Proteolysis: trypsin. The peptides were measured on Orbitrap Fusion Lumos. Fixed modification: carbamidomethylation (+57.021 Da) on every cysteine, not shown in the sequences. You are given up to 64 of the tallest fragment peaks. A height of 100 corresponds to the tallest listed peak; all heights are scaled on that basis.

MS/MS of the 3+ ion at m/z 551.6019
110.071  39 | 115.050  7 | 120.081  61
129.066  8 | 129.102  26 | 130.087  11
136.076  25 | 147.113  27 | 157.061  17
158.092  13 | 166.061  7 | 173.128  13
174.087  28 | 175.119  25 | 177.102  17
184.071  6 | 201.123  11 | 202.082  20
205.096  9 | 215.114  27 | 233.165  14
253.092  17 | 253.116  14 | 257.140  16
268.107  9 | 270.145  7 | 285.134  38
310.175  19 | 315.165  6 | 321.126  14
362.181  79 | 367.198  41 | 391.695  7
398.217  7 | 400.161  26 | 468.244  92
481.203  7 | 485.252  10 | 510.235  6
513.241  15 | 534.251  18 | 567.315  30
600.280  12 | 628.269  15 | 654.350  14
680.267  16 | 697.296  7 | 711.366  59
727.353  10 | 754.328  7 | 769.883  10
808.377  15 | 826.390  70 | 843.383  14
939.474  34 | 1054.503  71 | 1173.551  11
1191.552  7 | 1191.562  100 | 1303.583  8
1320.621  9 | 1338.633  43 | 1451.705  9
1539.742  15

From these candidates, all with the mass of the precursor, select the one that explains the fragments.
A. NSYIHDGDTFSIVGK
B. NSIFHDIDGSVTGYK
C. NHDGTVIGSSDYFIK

NSIFHDIDGSVTGYK, labeled B.

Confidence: 99%
Peak assignments:
- imm(H), 110.071
- imm(F), 120.081
- y1-H2O, 129.102
- y1-NH3, 130.087
- imm(Y), 136.076
- y1, 147.113
- SI-CO internal, 173.128
- a2, 174.087
- b2-H2O, 184.071
- SI internal, 201.123
- b2, 202.082
- HD internal, 253.092
- FH-CO internal, 257.140
- FH internal, 285.134
- y2, 310.175
- b3, 315.165
- y3, 367.198
- IFH internal, 398.217
- FHD internal, 400.161
- y4, 468.244
- HDID internal, 481.203
- SIFH internal, 485.252
- IFHD internal, 513.241
- y5, 567.315
- y6, 654.350
- b6-NH3, 697.296
- y7, 711.366
- y14++, 769.883
- y8-H2O, 808.377
- y8, 826.390
- y9, 939.474
- y10, 1054.503
- y11-H2O, 1173.551
- y11, 1191.562
- y12-H2O, 1320.621
- y12, 1338.633
- y13, 1451.705